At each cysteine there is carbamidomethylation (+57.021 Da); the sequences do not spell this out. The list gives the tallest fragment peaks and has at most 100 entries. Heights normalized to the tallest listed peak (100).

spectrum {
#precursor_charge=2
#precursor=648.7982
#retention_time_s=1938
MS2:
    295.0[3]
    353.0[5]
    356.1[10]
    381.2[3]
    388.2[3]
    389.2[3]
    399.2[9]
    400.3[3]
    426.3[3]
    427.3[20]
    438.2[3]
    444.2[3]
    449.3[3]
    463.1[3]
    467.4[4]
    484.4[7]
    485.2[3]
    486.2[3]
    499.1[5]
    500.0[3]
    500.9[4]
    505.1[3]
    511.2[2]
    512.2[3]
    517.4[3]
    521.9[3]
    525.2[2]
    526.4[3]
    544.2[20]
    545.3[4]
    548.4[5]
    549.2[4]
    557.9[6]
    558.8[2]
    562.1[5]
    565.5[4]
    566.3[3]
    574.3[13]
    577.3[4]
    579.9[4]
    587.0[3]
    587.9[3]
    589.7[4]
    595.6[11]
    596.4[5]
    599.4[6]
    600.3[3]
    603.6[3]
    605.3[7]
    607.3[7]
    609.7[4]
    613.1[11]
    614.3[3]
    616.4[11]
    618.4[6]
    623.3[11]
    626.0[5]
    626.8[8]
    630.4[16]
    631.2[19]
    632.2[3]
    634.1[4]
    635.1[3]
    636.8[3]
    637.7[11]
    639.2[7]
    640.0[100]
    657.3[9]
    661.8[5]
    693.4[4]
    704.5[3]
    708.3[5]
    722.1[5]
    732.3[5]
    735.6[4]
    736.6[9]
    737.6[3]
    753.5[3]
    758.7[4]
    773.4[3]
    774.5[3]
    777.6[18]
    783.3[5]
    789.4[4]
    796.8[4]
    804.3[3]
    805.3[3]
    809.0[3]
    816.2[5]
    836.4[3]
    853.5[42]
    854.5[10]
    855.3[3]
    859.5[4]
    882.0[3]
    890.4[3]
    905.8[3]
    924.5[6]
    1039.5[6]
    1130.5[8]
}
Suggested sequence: QEDAPVIHQEM
Certainty: 99%
PTMs: none | Calculated mass: 1295.5816 Da | Precursor mass error: +0.2 ppm | Matched intensity: 40% | Bonds covered: 7 of 10 | Source protein: Complement C3 (C3, P01024) | Position in protein: 1119-1129 | Protein's organism: Homo sapiens | Neutral mass: 1295.582 Da | Cleavage: one end was not made by the enzyme
Marked peaks: 356.1 -> b3-17, 426.3 -> b4-18, 427.3 -> b4-17 or y7^2, 444.2 -> b4, 544.2 -> y4, 545.3 -> y4 13C, 574.3 -> b10^2, 623.3 -> b6-17, 640.0 -> prec-18^2, 657.3 -> y5, 753.5 -> b7, 853.5 -> y7, 854.5 -> y7 13C, 890.4 -> b8, 924.5 -> y8, 1039.5 -> y9, 1130.5 -> b10-17

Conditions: Organism of origin: Homo sapiens. Sample details: method: Orbitrap Fusion Lumos, chymotrypsin digest, CID. Proteolysis was carried out with chymotrypsin. Fragmented by CID. The fragment scans are low resolution (about ±0.5 m/z).